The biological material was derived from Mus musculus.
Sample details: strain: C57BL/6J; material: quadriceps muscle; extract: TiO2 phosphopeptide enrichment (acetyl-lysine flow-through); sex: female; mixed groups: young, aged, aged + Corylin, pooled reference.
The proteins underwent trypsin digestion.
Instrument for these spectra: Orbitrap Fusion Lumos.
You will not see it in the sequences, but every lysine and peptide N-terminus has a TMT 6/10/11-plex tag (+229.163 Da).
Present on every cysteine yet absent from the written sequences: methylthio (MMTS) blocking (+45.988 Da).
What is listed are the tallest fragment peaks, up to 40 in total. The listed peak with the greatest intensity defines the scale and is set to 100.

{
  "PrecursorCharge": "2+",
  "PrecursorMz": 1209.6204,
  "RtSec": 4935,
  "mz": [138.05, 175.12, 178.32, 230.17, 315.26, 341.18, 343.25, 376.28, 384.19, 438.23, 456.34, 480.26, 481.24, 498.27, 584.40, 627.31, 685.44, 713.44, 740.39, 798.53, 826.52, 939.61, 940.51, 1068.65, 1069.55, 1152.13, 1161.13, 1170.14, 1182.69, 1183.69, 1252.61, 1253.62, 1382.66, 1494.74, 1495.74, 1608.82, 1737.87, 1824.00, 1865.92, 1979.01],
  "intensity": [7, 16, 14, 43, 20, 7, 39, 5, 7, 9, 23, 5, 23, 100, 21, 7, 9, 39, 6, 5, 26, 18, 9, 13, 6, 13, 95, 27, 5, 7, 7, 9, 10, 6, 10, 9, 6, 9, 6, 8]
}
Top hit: LLQEILENS[Phospho]ESLLEPPER
Confidence: near certain
Other contenders: n/a
Modifications: phosphorylation on S9
Theoretical neutral mass: 2417.2294 Da
Explained intensity: 68%
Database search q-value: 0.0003
Source protein: Junctophilin-2 (Jph2, Q9ET78)
Observed mass: 2417.226 Da
Order not shown by the fragments: S11-L12, P15-E17
Peak identities: 175.12 = y1, 498.27 = y4, 627.31 = y5, 740.39 = y6, 940.51 = y8, 1069.55 = y9, 343.25 = b1, 456.34 = b2, 584.40 = b3, 713.44 = b4, 826.52 = b5, 939.61 = b6, 1068.65 = b7, 1182.69 = b8, 384.19 = y3-NH3, 480.26 = y4-H2O, 481.24 = y4-NH3, 1252.61 = y11-H3PO4, 1494.74 = y13-H3PO4, 315.26 = a1, 685.44 = a4, 798.53 = a5, 230.17 = whole tag, 1183.69 = b8+i, 1253.62 = y11-H3PO4+i, 1495.74 = y13-H3PO4+i